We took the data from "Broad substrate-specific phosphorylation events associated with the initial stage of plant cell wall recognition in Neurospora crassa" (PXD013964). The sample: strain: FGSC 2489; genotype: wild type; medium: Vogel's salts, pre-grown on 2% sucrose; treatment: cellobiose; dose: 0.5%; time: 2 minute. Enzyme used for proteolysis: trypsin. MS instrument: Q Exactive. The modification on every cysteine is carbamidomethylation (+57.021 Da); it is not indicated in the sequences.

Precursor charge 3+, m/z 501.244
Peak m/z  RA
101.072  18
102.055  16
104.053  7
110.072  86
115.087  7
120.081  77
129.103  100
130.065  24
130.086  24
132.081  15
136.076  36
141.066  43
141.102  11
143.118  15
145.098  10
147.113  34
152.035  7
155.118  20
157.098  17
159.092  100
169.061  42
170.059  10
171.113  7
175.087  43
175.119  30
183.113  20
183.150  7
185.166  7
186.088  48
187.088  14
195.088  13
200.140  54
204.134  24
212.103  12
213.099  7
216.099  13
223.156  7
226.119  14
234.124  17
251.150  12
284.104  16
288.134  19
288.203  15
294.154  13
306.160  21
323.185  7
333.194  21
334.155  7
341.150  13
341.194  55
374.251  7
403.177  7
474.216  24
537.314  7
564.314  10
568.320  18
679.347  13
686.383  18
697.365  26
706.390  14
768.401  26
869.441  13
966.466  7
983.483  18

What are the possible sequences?
ANFWNTAENLHGK - very strong

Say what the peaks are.
102.055  Imm-E
110.072  Imm-H
120.081  Imm-F
129.103  y1-H2O
130.086  y1-NH3
147.113  y1
159.092  Imm-W
169.061  b2-NH3
186.088  b2
195.088  HG internal
204.134  y2
216.099  NT internal
223.156  LH-CO internal
251.150  LH internal
306.160  FW-CO internal
323.185  y3-H2O
334.155  FW internal
341.194  y3
568.320  y5
679.347  y6-H2O
697.365  y6
768.401  y7
869.441  y8
966.466  y9-NH3
983.483  y9

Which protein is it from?
Tubulin-tyrosine ligase (NCU04743, Q7S6G3), residues 336 to 348.

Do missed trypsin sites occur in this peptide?
Zero.

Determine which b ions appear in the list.
b2.

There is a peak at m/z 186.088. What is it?
The peak at m/z 186.088 is b2: the first 2 residues (AN), charge 1+.